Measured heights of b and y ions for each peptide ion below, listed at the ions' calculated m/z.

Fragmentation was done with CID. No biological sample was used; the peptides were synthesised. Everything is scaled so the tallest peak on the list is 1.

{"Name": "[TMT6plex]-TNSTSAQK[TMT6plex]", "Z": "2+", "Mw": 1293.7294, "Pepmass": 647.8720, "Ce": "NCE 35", "peaks": [[331.218, 0.432, "b1"], [331.705, 0.068, "y4(2+)"], [376.276, 0.864, "y1"], [445.261, 0.523, "b2"], [504.334, 0.727, "y2"], [532.293, 0.568, "b3"], [575.371, 0.682, "y3"], [633.341, 0.977, "b4"], [662.403, 0.750, "y4"], [720.373, 0.477, "b5"], [763.451, 0.750, "y5"], [791.410, 0.432, "b6"], [850.483, 0.750, "y6"], [919.468, 0.795, "b7"], [964.526, 1.000, "y7"]]}

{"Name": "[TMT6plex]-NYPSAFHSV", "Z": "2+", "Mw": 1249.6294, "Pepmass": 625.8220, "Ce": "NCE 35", "peaks": [[324.161, 0.080, "y6(2+)"], [342.177, 0.100, "y3"], [344.213, 0.020, "b1"], [372.687, 0.020, "y7(2+)"], [454.219, 0.010, "y8(2+)"], [489.246, 0.030, "y4"], [507.276, 0.070, "b2"], [523.766, 0.850, "b7(2+)"], [560.283, 0.030, "y5"], [567.282, 1.000, "b8(2+)"], [604.329, 0.020, "b3"], [691.361, 0.030, "b4"], [744.367, 0.050, "y7"], [762.398, 0.180, "b5"], [907.431, 0.010, "y8"], [909.467, 0.730, "b6"], [1046.526, 0.020, "b7"]]}

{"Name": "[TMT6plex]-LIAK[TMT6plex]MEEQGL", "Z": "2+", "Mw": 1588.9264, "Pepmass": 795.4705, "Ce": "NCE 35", "peaks": [[343.254, 0.070, "b1"], [456.338, 0.050, "b2"], [508.341, 0.030, "b5(2+)"], [527.375, 0.020, "b3"], [572.862, 0.100, "b6(2+)"], [624.347, 0.010, "y9(2+)"], [637.383, 0.230, "b7(2+)"], [701.412, 0.290, "b8(2+)"], [729.923, 1.000, "b9(2+)"], [884.633, 0.030, "b4"], [1015.674, 0.010, "b5"], [1063.566, 0.040, "y7"], [1134.603, 0.070, "y8"], [1144.716, 0.020, "b6"], [1247.687, 0.080, "y9"], [1273.759, 0.020, "b7"]]}

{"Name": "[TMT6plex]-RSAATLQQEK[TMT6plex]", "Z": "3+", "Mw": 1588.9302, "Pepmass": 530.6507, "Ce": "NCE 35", "peaks": [[193.639, 0.020, "b1(2+)"], [237.155, 0.020, "b2(2+)"], [253.163, 0.010, "y2(2+)"], [272.674, 0.070, "b3(2+)"], [308.192, 0.140, "b4(2+)"], [317.192, 0.040, "y3(2+)"], [358.716, 0.180, "b5(2+)"], [376.276, 0.600, "y1"], [381.221, 0.040, "y4(2+)"], [386.271, 0.070, "b1"], [415.258, 0.410, "b6(2+)"], [437.763, 0.050, "y5(2+)"], [473.303, 0.230, "b2"], [479.288, 1.000, "b7(2+)"], [488.287, 0.270, "y6(2+)"], [505.318, 0.670, "y2"], [543.317, 0.290, "b8(2+)"], [544.340, 0.090, "b3"], [559.324, 0.040, "y8(2+)"], [602.840, 0.070, "y9(2+)"], [607.838, 0.350, "b9(2+)"], [615.378, 0.170, "b4"], [633.377, 0.570, "y3"], [716.425, 0.440, "b5"], [761.435, 0.160, "y4"], [829.509, 0.210, "b6"], [874.520, 0.040, "y5"], [957.568, 0.110, "b7"], [975.567, 0.030, "y6"], [1085.626, 0.010, "b8"]]}

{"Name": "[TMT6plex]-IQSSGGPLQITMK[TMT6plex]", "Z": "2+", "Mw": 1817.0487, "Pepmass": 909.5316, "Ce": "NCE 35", "peaks": [[343.254, 0.480, "b1"], [376.276, 0.540, "y1"], [471.313, 0.520, "b2"], [507.316, 0.440, "y2"], [530.325, 0.140, "y7(2+)"], [558.345, 0.280, "b3"], [587.347, 0.020, "y9(2+)"], [608.364, 1.000, "y3"], [645.377, 0.290, "b4"], [674.379, 0.030, "y11(2+)"], [702.398, 0.350, "b5"], [721.448, 0.700, "y4"], [738.408, 0.040, "y12(2+)"], [759.420, 0.610, "b6"], [849.507, 0.340, "y5"], [856.473, 0.090, "b7"], [962.591, 0.060, "y6"], [969.557, 0.380, "b8"], [1059.643, 0.550, "y7"], [1097.615, 0.800, "b9"], [1116.665, 0.340, "y8"], [1173.686, 0.500, "y9"], [1210.699, 0.550, "b10"], [1260.718, 0.400, "y10"], [1311.747, 0.310, "b11"], [1347.750, 0.480, "y11"], [1442.787, 0.190, "b12"], [1475.809, 0.430, "y12"]]}

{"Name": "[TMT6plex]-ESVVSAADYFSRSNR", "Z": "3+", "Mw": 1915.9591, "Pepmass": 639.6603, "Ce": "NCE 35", "peaks": [[310.167, 0.010, "y5(2+)"], [359.213, 0.040, "b1"], [376.194, 0.050, "y3"], [383.701, 0.020, "y6(2+)"], [446.245, 0.050, "b2"], [465.233, 1.000, "y7(2+)"], [522.747, 0.030, "y8(2+)"], [545.313, 0.150, "b3"], [558.265, 0.010, "y9(2+)"], [593.784, 0.030, "y10(2+)"], [619.327, 0.100, "y5"], [644.382, 0.070, "b4"], [686.834, 0.040, "y12(2+)"], [731.414, 0.080, "b5"], [736.368, 0.030, "y13(2+)"], [766.395, 0.010, "y6"], [771.393, 0.080, "b12(2+)"], [779.884, 0.140, "y14(2+)"], [802.451, 0.060, "b6"], [814.910, 0.020, "b13(2+)"], [871.931, 0.290, "b14(2+)"], [873.488, 0.100, "b7"], [929.459, 0.030, "y7"], [988.515, 0.380, "b8"], [1151.578, 0.020, "b9"]]}

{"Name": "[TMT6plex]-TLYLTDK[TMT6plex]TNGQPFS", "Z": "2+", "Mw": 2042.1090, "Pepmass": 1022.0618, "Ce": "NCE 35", "peaks": [[331.218, 0.048, "b1"], [350.171, 0.048, "y3"], [444.302, 0.111, "b2"], [607.365, 0.175, "b3"], [647.395, 0.079, "b7(2+)"], [697.918, 0.063, "b8(2+)"], [720.449, 0.127, "b4"], [754.940, 0.238, "b9(2+)"], [783.451, 0.206, "b10(2+)"], [821.497, 0.079, "b5"], [847.480, 1.000, "b11(2+)"], [896.006, 0.111, "b12(2+)"], [936.524, 0.492, "b6"], [969.540, 0.571, "b13(2+)"], [1107.600, 0.333, "y8"], [1222.627, 0.063, "y9"], [1293.782, 0.063, "b7"], [1323.674, 0.095, "y10"], [1394.830, 0.032, "b8"], [1436.758, 0.079, "y11"], [1508.872, 0.032, "b9"], [1565.894, 0.032, "b10"], [1599.822, 0.048, "y12"], [1693.953, 0.111, "b11"], [1712.906, 0.016, "y13"]]}

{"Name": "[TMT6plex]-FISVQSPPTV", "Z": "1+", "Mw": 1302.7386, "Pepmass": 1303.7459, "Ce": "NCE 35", "peaks": [[377.239, 0.030, "b1"], [413.239, 0.040, "y4"], [490.323, 0.060, "b2"], [577.355, 0.140, "b3"], [676.423, 0.150, "b4"], [804.482, 0.500, "b5"], [891.514, 1.000, "b6"], [927.515, 0.010, "y9"], [988.567, 0.020, "b7"], [1186.667, 0.130, "b9"]]}

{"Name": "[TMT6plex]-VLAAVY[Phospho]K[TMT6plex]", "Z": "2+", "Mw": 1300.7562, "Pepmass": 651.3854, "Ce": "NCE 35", "peaks": [[329.239, 0.700, "b1"], [376.276, 0.190, "y1"], [395.209, 0.020, "y4(2+)"], [442.323, 0.760, "b2"], [487.270, 0.020, "y6(2+)"], [513.360, 0.910, "b3"], [584.397, 0.570, "b4"], [619.305, 0.900, "y2"], [683.465, 0.300, "b5"], [718.374, 0.500, "y3"], [789.411, 1.000, "y4"], [860.448, 0.810, "y5"], [926.495, 0.090, "b6"], [973.532, 0.770, "y6"]]}

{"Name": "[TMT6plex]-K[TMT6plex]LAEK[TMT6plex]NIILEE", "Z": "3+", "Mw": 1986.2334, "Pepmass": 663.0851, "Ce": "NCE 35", "peaks": [[294.218, 0.050, "b1(2+)"], [350.760, 0.050, "b2(2+)"], [386.278, 0.075, "b3(2+)"], [450.800, 0.075, "b4(2+)"], [587.428, 0.025, "b1"], [608.853, 0.125, "y8(2+)"], [629.429, 0.100, "b5(2+)"], [686.450, 0.250, "b6(2+)"], [742.992, 0.450, "b7(2+)"], [799.534, 1.000, "b8(2+)"], [856.076, 0.525, "b9(2+)"], [920.597, 0.100, "b10(2+)"], [1087.656, 0.025, "y7"]]}

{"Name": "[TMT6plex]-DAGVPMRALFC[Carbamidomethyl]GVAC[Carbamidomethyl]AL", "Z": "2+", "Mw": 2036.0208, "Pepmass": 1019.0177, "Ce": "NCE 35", "peaks": [[345.197, 0.250, "b1"], [363.170, 0.010, "y3"], [416.234, 0.070, "b2"], [473.256, 0.190, "b3"], [514.281, 0.070, "b8(2+)"], [533.275, 0.010, "y5"], [570.823, 0.010, "b9(2+)"], [572.324, 0.250, "b4"], [619.313, 0.020, "y11(2+)"], [644.358, 0.050, "b10(2+)"], [669.377, 0.020, "b5"], [684.833, 0.020, "y12(2+)"], [724.373, 0.090, "b11(2+)"], [733.359, 0.020, "y13(2+)"], [750.327, 0.040, "y7"], [752.884, 0.300, "b12(2+)"], [782.893, 0.030, "y14(2+)"], [800.417, 0.050, "b6"], [802.418, 0.480, "b13(2+)"], [837.937, 0.630, "b14(2+)"], [846.923, 0.120, "y16(2+)"], [897.396, 0.230, "y8"], [917.952, 0.940, "b15(2+)"], [953.470, 1.000, "b16(2+)"], [956.518, 0.100, "b7"], [1010.480, 0.120, "y9"], [1027.556, 0.010, "b8"], [1081.517, 0.020, "y10"], [1140.640, 0.110, "b9"], [1237.618, 0.040, "y11"], [1287.708, 0.120, "b10"], [1447.739, 0.030, "b11"], [1465.711, 0.520, "y13"], [1504.760, 0.050, "b12"], [1564.780, 0.030, "y14"], [1603.829, 0.100, "b13"], [1621.801, 0.060, "y15"], [1674.866, 0.130, "b14"], [1692.838, 0.230, "y16"]]}

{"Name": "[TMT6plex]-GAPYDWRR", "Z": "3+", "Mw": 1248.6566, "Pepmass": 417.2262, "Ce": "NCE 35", "peaks": [[175.119, 0.080, "y1"], [259.153, 1.000, "y3(2+)"], [316.667, 0.010, "y4(2+)"], [358.229, 0.090, "b2"], [517.299, 0.010, "y3"], [538.280, 0.060, "b7(2+)"], [618.345, 0.020, "b4"], [733.372, 0.490, "b5"]]}

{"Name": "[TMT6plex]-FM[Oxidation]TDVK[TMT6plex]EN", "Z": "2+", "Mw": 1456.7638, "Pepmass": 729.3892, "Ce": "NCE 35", "peaks": [[377.239, 0.273, "b1"], [524.274, 0.091, "b2"], [598.841, 0.364, "b6(2+)"], [619.361, 0.273, "y3"], [625.322, 0.091, "b3"], [663.362, 1.000, "b7(2+)"], [718.430, 0.818, "y4"], [740.349, 0.636, "b4"], [833.457, 0.182, "y5"], [839.417, 0.091, "b5"], [934.504, 0.182, "y6"], [1081.540, 0.182, "y7"]]}